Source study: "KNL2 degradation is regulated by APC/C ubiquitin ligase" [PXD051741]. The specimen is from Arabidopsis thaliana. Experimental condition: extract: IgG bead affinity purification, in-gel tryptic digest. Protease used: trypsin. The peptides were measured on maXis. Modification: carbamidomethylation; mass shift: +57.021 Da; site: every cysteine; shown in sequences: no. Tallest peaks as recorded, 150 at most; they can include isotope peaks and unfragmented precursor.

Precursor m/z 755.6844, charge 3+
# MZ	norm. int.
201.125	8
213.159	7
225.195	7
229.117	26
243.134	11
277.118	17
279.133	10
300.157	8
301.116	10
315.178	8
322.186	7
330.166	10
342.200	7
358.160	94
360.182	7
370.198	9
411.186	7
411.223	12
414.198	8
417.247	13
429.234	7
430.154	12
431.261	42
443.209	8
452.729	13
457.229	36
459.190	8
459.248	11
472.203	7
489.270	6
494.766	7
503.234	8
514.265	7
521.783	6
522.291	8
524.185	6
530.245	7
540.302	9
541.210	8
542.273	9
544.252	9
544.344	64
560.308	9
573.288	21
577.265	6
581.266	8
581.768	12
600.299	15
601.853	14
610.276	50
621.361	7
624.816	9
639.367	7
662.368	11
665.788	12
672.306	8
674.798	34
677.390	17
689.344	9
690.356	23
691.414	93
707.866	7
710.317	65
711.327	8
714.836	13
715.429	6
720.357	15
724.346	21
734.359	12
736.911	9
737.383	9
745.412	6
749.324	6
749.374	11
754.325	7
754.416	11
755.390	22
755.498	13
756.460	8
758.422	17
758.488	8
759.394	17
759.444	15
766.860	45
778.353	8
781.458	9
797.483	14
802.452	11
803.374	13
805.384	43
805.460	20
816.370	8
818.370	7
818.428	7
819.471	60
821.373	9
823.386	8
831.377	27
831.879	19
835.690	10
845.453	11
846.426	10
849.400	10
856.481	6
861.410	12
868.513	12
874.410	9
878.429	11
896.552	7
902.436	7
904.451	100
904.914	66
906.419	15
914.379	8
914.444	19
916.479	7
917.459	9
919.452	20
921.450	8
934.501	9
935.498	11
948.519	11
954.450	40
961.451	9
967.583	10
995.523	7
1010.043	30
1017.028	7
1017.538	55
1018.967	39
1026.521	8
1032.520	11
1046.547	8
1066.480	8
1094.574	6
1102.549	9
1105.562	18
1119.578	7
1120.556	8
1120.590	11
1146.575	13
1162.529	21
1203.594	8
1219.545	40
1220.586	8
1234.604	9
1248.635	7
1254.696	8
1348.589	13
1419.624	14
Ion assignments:
m/z 322.186: y2 +FR
m/z 459.248: y3 +H
m/z 573.288: y4 +N
m/z 720.357: y5 +F
m/z 849.400: y6 +E
m/z 1162.529: y9 +PSE
m/z 581.768: y9^2
m/z 1219.545: y10 +G
m/z 610.276: y10^2
m/z 1348.589: y11 +E
m/z 674.798: y11^2
m/z 1419.624: y12 +A
m/z 710.317: y12^2
m/z 766.860: y13^2 +L
m/z 831.377: y14^2 +E
m/z 904.914: y15^2 +F
m/z 954.450: y16^2 +V
m/z 1018.967: y17^2 +E
m/z 229.117: b2 +DI
m/z 358.160: b3 +E
m/z 457.229: b4 +V
m/z 846.426: b7 +FEL
m/z 917.459: b8 +A
m/z 665.788: y11-H2O^2
m/z 201.125: a2
m/z 330.166: a3
m/z 429.234: a4
m/z 818.428: a7
m/z 342.200: internal IEV
m/z 443.209: internal ELAE
m/z 489.270: internal IEVF
m/z 831.879: y14^2+i
Top candidate: DIEVFELAEGPSEEFNHFR 99%
Modified residues: none
Chemical formula: C102H145N25O34
Calculated monoisotopic mass: 2264.0386 Da
Mass error: -3.2 ppm
Bond coverage: 14 of 18
Source protein: Probable E3 ubiquitin-protein ligase ARI5 (ARI5, Q8L829)
Position in protein: 466-484
Taxon: Arabidopsis thaliana
Observed mass: 2264.031 Da